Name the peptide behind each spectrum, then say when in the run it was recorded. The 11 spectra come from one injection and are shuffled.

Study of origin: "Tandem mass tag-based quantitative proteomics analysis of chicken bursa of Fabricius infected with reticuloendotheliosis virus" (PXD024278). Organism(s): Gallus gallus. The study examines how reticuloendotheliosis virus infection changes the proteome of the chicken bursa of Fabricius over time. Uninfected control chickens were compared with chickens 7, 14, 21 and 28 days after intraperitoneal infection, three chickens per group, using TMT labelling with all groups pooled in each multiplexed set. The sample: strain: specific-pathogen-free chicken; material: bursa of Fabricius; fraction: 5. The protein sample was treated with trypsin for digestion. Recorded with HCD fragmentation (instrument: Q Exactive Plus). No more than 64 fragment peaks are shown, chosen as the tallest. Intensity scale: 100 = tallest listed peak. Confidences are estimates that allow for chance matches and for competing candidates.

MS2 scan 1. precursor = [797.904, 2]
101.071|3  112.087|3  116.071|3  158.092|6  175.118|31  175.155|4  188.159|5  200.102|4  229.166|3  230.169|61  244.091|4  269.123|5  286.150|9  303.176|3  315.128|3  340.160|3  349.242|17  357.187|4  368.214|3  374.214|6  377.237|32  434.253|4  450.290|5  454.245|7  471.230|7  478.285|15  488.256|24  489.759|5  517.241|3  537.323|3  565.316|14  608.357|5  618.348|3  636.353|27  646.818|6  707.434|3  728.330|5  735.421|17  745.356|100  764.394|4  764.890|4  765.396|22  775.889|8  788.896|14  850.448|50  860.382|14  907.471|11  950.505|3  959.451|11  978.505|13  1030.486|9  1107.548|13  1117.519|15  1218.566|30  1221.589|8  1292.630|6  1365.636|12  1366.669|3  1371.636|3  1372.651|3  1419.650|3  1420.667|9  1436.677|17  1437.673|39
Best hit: [TMT6plex]-FTSAVDGAENAQR
ID confidence: firm, 99%
Annotation:
101.071 → imm. Q
112.087 → imm. R-NH3
158.092 → y1-NH3
175.118 → y1
200.102 → internal AQ
230.169 → whole tag
244.091 → internal EN
286.150 → y2-NH3
303.176 → y2
315.128 → internal AEN
349.242 → a1
357.187 → y3-NH3
374.214 → y3
377.237 → b1
450.290 → a2
471.230 → y4-NH3
478.285 → b2
488.256 → y4
537.323 → a3
565.316 → b3
608.357 → a4
618.348 → b4-H2O
636.353 → b4
728.330 → y7-NH3
735.421 → b5
745.356 → y7
788.896 → precursor-H2O(2+)
850.448 → b6
860.382 → y8
907.471 → b7
950.505 → a8
959.451 → y9
978.505 → b8
1030.486 → y10
1107.548 → b9
1117.519 → y11
1218.566 → y12
1221.589 → b10
1292.630 → b11
tR = 16.3 min

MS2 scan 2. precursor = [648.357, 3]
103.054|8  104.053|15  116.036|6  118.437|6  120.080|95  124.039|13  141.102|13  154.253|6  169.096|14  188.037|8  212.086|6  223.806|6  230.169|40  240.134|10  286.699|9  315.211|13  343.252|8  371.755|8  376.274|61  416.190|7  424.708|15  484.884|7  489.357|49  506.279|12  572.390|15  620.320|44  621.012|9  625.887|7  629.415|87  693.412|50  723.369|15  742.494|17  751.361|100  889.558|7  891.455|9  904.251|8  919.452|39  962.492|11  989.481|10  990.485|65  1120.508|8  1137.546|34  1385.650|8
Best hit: [TMT6plex]-FENMPAAFIGM[Oxidation]LK[TMT6plex]
ID confidence: firm, 99%
Annotation:
104.053 → imm. M
120.080 → imm. F
141.102 → internal PA-CO
169.096 → internal PA
230.169 → whole tag
240.134 → internal PAA
376.274 → y1
489.357 → y2
506.279 → b2
572.390 → y3-CH4SO
620.320 → b3
629.415 → y4-CH4SO
693.412 → y4
723.369 → a4
742.494 → y5-CH4SO
751.361 → b4
891.455 → a6
919.452 → b6
962.492 → a7
990.485 → b7
1137.546 → b8
tR = 33.9 min

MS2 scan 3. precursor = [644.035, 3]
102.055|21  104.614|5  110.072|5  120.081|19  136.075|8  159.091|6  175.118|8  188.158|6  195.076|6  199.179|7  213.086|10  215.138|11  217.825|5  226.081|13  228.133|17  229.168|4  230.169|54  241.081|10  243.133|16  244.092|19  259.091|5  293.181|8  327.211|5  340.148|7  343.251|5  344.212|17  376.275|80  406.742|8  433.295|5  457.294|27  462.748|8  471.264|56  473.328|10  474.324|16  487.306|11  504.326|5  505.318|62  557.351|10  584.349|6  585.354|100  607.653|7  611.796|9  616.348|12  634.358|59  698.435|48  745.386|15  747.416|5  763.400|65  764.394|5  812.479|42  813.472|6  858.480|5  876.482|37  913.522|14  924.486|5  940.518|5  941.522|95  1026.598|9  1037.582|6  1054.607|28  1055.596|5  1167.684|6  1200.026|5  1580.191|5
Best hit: [TMT6plex]-NLQLNELLEEEK[TMT6plex]
ID confidence: firm, 99%
Annotation:
102.055 → imm. E
215.138 → internal EL-CO
226.081 → internal NE-H2O
228.133 → internal LN
230.169 → whole tag
241.081 → internal EE-H2O
243.133 → internal EL
244.092 → internal NE
259.091 → internal EE
344.212 → b1
376.275 → y1
457.294 → b2
487.306 → y2-H2O
505.318 → y2
585.354 → b3
616.348 → y3-H2O
634.358 → y3
698.435 → b4
745.386 → y4-H2O
763.400 → y4
812.479 → b5
858.480 → y5-H2O
876.482 → y5
913.522 → a6
941.522 → b6
1037.582 → b7-NH3
1054.607 → b7
1167.684 → b8
tR = 29.5 min

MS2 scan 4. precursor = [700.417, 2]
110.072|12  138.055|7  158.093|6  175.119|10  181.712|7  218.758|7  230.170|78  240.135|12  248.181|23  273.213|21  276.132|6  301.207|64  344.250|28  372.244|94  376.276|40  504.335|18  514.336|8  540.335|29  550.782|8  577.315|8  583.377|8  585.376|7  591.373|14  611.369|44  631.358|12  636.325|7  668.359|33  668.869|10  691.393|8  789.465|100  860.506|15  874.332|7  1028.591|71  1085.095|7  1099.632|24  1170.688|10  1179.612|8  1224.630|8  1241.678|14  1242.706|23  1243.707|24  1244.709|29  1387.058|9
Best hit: [TMT6plex]-AAPAAPTSGAK[TMT6plex]
ID confidence: firm, 99%
Annotation:
230.170 → whole tag
240.135 → internal APA
273.213 → a1
301.207 → b1
344.250 → a2
372.244 → b2
376.276 → y1
504.335 → y3
540.335 → b4
583.377 → a5
591.373 → y4
611.369 → b5
789.465 → y6
860.506 → y7
1028.591 → y9
1099.632 → y10
tR = 12.7 min

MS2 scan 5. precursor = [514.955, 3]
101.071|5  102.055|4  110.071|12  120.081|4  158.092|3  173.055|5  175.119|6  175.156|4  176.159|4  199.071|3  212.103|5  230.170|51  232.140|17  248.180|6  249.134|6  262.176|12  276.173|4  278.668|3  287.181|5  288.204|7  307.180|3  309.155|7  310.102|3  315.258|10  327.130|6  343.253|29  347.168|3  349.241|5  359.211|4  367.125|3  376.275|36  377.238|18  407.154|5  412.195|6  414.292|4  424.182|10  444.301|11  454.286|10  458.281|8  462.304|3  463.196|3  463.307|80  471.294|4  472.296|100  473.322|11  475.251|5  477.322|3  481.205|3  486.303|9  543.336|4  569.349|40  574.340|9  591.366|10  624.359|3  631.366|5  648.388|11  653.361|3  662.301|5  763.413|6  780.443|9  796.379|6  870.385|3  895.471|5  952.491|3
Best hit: [TMT6plex]-IEPPNDGQSK[TMT6plex]
ID confidence: firm, 99%
Annotation:
101.071 → imm. Q
102.055 → imm. E
173.055 → internal DG
212.103 → internal PN
230.170 → whole tag
287.181 → y3-H2O(2+)
309.155 → internal PPN
315.258 → a1
327.130 → internal PND
343.253 → b1
376.275 → y1
424.182 → internal PPND
444.301 → a2
454.286 → b2-H2O
463.307 → y2
472.296 → b2
481.205 → internal PPNDG
569.349 → b3
574.340 → y3-NH3
591.366 → y3
631.366 → y4-NH3
648.388 → y4
763.413 → y5
780.443 → b5
895.471 → b6
952.491 → b7
tR = 15.5 min

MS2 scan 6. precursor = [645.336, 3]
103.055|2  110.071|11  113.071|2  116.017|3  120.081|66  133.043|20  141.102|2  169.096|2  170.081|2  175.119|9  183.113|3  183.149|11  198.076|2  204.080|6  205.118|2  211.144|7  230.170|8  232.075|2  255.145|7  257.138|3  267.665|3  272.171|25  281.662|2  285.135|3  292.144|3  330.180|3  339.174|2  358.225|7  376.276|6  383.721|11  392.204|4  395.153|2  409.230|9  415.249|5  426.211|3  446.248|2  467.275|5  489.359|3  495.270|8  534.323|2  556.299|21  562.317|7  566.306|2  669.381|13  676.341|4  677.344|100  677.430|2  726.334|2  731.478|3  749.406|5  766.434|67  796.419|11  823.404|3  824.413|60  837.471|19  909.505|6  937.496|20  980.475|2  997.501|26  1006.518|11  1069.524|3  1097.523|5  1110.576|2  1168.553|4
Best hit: [TMT6plex]-QGFDFLC[Carbamidomethyl]APLFHPR
ID confidence: firm, 99%
Annotation:
110.071 → imm. H
120.081 → imm. F
133.043 → imm. C(cam)
141.102 → internal AP-CO
169.096 → internal AP
175.119 → y1
183.149 → internal PL-CO
204.080 → internal C[Carbamidomethyl]A-CO
205.118 → y3(2+)
211.144 → internal PL
230.170 → whole tag
232.075 → internal C[Carbamidomethyl]A
255.145 → y2-NH3
257.138 → internal FH-CO
272.171 → y2
285.135 → internal FH
358.225 → b1
383.721 → y6(2+)
392.204 → y3-NH3
409.230 → y3
415.249 → b2
495.270 → internal PLFH
534.323 → a3
556.299 → y4
562.317 → b3
669.381 → y5
677.344 → b4
749.406 → y6-NH3
766.434 → y6
796.419 → a5
823.404 → b12-NH3(2+)
824.413 → b5
837.471 → y7
909.505 → a6
937.496 → b6
980.475 → y8-NH3
997.501 → y8
1097.523 → b7
1110.576 → y9
1168.553 → b8
tR = 31.6 min

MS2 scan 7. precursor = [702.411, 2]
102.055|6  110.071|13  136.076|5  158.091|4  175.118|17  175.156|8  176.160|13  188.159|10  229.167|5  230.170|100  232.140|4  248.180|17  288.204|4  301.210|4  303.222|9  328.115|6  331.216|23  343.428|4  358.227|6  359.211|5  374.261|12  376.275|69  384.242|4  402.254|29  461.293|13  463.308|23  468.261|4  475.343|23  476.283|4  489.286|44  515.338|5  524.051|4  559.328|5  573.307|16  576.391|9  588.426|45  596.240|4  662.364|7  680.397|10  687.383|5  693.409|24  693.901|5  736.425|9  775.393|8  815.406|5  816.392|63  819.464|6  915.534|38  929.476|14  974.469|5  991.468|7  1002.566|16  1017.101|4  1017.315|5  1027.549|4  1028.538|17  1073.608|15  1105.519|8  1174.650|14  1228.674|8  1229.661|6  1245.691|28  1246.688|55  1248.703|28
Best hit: [TMT6plex]-TASPDDIVK[TMT6plex]
ID confidence: firm, 99%
Annotation:
230.170 → whole tag
303.222 → a1
328.115 → internal PDD
331.216 → b1
374.261 → a2
376.275 → y1
384.242 → b2-H2O
402.254 → b2
461.293 → a3
475.343 → y2
489.286 → b3
588.426 → y3
693.409 → precursor-H2O(2+)
693.901 → precursor-NH3(2+)
816.392 → b6
915.534 → y6
929.476 → b7
1002.566 → y7
1028.538 → b8
1073.608 → y8
tR = 18.0 min

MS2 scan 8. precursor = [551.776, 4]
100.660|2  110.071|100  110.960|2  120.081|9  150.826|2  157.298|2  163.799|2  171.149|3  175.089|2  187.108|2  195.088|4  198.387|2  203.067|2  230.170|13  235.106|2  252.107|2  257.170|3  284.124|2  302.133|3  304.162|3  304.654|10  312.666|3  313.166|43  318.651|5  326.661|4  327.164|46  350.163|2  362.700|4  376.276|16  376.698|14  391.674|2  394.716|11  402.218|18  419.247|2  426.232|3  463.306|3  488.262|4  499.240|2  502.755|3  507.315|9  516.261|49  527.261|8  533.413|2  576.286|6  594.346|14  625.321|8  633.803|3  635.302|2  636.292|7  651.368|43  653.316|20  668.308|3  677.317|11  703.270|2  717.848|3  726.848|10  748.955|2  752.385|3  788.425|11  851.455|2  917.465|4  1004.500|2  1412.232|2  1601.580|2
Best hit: [TMT6plex]-GDNHVVSDFSEHGSMK[TMT6plex]
ID confidence: firm, 99%
Annotation:
110.071 → imm. H
120.081 → imm. F
187.108 → internal VS
195.088 → internal HG
203.067 → internal SD
230.170 → whole tag
235.106 → internal FS
252.107 → internal NH
284.124 → internal VSD-H2O
302.133 → internal VSD
318.651 → b4-NH3(2+)
327.164 → b4(2+)
376.276 → y1
376.698 → b5(2+)
394.716 → y5(2+)
402.218 → b2
426.232 → b6(2+)
488.262 → a3
499.240 → b3-NH3
502.755 → y7(2+)
507.315 → y2
516.261 → b3
527.261 → b8(2+)
576.286 → y8(2+)
594.346 → y3
625.321 → a4
633.803 → y9(2+)
635.302 → b4-H2O
636.292 → b4-NH3
651.368 → y4
653.316 → b4
668.308 → y10-H2O(2+)
677.317 → y10(2+)
717.848 → y11-H2O(2+)
726.848 → y11(2+)
752.385 → b5
788.425 → y5
851.455 → b6
917.465 → y6
1004.500 → y7
tR = 15.0 min

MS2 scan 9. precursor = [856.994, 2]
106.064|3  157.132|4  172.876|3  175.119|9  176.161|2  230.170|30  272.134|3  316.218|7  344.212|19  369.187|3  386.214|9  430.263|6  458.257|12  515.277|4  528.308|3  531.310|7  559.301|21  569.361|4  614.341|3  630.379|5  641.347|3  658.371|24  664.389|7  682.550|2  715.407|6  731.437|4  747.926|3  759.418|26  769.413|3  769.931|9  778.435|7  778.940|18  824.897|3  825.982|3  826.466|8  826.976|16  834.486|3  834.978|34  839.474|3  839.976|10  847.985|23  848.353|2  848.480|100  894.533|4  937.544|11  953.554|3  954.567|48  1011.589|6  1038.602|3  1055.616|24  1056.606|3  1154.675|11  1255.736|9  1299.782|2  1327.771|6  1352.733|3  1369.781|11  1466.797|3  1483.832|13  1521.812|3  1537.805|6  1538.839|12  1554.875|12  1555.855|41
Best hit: [TMT6plex]-NNTVTPGGK[TMT6plex]PNR
ID confidence: firm, 99%
Annotation:
175.119 → y1
230.170 → whole tag
272.134 → y2-NH3
316.218 → a1
344.212 → b1
369.187 → y3-NH3
386.214 → y3
430.263 → a2
458.257 → b2
528.308 → y8(2+)
531.310 → a3
559.301 → b3
569.361 → internal K[TMT6plex]PN
630.379 → a4
641.347 → b4-NH3
658.371 → b4
664.389 → b9(2+)
759.418 → b5
769.931 → b11(2+)
847.985 → precursor-H2O(2+)
848.480 → precursor-NH3(2+)
937.544 → y7-NH3
954.567 → y7
1038.602 → y8-NH3
1055.616 → y8
1154.675 → y9
1255.736 → y10
1299.782 → a9
1327.771 → b9
1352.733 → y11-NH3
1369.781 → y11
tR = 9.7 min

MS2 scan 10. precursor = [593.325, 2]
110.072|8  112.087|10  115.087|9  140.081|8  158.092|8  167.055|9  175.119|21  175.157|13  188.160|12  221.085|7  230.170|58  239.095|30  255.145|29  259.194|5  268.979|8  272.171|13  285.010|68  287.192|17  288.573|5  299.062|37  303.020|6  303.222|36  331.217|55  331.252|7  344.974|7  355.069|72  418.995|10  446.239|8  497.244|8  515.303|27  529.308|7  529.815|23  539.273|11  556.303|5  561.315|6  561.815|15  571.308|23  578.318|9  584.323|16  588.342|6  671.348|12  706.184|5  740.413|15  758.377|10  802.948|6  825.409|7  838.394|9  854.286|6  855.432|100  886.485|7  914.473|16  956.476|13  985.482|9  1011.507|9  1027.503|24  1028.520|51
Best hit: [TMT6plex]-TPSPQSSPR
ID confidence: firm, 99%
Annotation:
112.087 → imm. R-NH3
158.092 → y1-NH3
175.119 → y1
230.170 → whole tag
255.145 → y2-NH3
272.171 → y2
303.222 → a1
331.217 → b1
446.239 → y4
515.303 → b3
584.323 → precursor-H2O(2+)
671.348 → y6
740.413 → b5
758.377 → y7
855.432 → y8
886.485 → a7
914.473 → b7
tR = 8.4 min

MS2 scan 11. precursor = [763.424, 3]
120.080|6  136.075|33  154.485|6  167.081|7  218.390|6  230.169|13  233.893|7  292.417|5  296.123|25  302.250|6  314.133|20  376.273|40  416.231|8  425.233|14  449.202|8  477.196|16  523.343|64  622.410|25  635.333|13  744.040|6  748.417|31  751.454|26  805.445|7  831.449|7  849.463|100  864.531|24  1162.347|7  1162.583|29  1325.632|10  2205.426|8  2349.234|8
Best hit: [TMT6plex]-AYGNITPSEYVLEVFK[TMT6plex]
ID confidence: firm, 99%
Annotation:
120.080 → imm. F
136.075 → imm. Y
230.169 → whole tag
296.123 → internal PSE-H2O
314.133 → internal PSE
376.273 → y1
477.196 → internal PSEY
523.343 → y2
622.410 → y3
635.333 → b4
748.417 → b5
751.454 → y4
831.449 → b6-H2O
849.463 → b6
864.531 → y5
1162.583 → b9
1325.632 → b10
tR = 35.1 min